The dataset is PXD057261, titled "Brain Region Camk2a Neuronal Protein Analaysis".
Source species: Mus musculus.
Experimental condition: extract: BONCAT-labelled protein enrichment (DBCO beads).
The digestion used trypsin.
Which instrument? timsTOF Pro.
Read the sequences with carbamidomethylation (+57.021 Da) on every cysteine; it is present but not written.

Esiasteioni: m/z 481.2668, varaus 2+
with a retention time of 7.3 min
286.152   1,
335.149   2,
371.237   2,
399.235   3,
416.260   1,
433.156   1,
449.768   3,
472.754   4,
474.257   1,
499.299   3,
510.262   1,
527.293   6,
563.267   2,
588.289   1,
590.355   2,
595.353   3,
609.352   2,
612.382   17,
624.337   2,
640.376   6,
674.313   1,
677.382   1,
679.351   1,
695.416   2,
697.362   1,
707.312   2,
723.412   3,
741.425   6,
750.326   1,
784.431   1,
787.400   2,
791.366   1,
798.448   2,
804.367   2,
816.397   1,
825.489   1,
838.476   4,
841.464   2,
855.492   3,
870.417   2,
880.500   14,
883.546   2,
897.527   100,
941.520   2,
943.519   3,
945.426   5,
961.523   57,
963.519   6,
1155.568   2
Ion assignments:
mz,ion
286.152,b2 +RE
399.235,b3 +I
527.293,b4 +Q
640.376,b5 +I
741.425,y6-CH4SO
510.262,b4-NH3
723.412,b6-CH4SO
371.237,a3
499.299,a4
612.382,a5
472.754,p-NH3++
961.523,p
ID: REIQIM[Oxidation]R
Probability: 0.45
Other contenders: RELQIM[Oxidation]R [0.45]
I/L variants: identical fragment masses.